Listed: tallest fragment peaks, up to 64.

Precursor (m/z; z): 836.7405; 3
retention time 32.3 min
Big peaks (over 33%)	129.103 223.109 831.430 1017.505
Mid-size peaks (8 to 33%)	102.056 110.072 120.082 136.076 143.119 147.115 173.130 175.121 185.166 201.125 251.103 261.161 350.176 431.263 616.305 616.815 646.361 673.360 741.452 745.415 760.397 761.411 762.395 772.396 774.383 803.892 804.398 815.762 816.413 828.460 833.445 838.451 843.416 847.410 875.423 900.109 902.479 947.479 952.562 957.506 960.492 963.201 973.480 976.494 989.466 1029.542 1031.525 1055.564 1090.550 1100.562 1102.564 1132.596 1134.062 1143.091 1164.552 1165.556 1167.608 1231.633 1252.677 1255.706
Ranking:
  GGKSMEEKLAAEIM(+15.99)DAANNTGGAVK (99%)
Modified residues: oxidation on M14
Calculated monoisotopic mass: 2507.1996 Da
Precursor mass error: +0.0 ppm
Explained intensity: 40%
Protein: Small ribosomal subunit protein uS7 (rpsG, A0A1M6LYQ8)
Location: 112-136
Assigned peaks:
102.056 → immonium E
129.103 → y1-H2O+
147.115 → y1+
431.263 → y5+
616.305 → b12++
646.361 → y7+
760.397 → y8+
803.892 → b15++
831.430 → y9+
847.410 → b8+
902.479 → y10+
960.492 → b9+
1017.505 → y11+
1031.525 → b10+
1102.564 → b11+
1164.552 → y12+
1165.556 → y12+ 13C
1231.633 → b12+

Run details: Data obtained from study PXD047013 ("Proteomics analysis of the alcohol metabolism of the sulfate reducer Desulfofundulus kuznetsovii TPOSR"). The sample comes from Desulfofundulus sp. TPOSR. The sample: strain: TPOSR (DSM 110707); genome: GCF_011393055.1; material: cells; treatment: lactate (20 mM) as electron donor; time: mid-exponential phase. Proteins were proteolysed with trypsin. Mass spectrometer Orbitrap Exploris 480, fragmentation HCD.